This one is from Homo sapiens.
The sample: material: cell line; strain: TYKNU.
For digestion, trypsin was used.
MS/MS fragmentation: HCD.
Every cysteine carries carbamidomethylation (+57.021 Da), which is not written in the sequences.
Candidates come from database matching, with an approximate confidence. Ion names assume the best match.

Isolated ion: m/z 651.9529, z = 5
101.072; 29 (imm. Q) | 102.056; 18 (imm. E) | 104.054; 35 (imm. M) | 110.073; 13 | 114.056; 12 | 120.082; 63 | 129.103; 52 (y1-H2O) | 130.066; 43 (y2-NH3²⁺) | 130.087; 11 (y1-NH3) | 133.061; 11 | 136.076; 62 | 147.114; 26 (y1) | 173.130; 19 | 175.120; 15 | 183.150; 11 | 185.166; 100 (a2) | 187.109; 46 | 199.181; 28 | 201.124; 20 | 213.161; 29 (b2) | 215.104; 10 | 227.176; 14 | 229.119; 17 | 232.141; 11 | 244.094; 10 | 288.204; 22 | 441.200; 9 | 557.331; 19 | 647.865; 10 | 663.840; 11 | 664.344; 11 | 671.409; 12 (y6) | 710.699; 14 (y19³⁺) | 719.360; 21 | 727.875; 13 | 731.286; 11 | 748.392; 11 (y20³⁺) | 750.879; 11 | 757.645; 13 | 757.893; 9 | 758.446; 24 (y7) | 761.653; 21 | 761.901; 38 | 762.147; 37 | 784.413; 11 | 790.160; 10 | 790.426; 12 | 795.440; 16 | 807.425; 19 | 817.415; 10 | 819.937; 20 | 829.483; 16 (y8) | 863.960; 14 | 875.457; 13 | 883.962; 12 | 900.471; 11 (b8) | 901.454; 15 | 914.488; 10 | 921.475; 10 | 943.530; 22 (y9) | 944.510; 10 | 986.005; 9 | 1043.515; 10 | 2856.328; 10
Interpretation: VISDKDLELLLDRSDLIDQMNASGPIKEK
How sure: good
Mods: none | Theoretical neutral mass: 3254.7068 Da | Precursor mass error: +6.5 ppm | Intensity explained: 35% | Backbone bonds with an ion: 9 of 28 | Residues the ladder does not order: V1-I2, S3-E8, L11-M20, G24-E28